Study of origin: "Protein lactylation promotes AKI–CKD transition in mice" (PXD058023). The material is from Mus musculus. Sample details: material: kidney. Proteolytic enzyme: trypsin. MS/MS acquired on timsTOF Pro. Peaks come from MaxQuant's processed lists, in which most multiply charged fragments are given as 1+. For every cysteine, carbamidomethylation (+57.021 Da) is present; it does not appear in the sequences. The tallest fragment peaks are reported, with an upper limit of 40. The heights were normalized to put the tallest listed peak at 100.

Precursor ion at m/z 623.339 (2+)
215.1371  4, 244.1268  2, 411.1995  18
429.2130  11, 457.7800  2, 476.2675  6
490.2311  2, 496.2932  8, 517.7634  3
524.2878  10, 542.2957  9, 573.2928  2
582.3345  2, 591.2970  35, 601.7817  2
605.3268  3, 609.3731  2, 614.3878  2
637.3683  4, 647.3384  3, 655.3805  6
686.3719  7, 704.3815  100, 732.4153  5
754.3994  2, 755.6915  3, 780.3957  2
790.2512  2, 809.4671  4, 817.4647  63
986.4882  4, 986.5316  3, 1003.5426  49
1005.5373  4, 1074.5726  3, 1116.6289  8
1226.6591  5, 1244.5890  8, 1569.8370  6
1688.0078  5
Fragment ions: y3 = 476.27; y4 = 591.30; y5 = 704.38; y6 = 817.46; y7 = 1003.54; y8 = 1116.63; b3 = 429.21; b4 = 542.30; b5 = 655.38; y5-H2O = 686.37; b3-H2O = 411.20; b4-H2O = 524.29; b5-H2O = 637.37; a2 = 215.14
ID: ELWIIDEK[Lactyl]K 85%; else another sequence or form 15%
Modified residues: lactylation on K8; Formula: C58H92N12O18; Theoretical neutral mass: 1244.6653 Da; Matched intensity: 79%; Bonds covered: 6 of 8; Species: Mus musculus; Measured neutral mass: 1244.663 Da; Order not fixed by the main ion series: E7-K9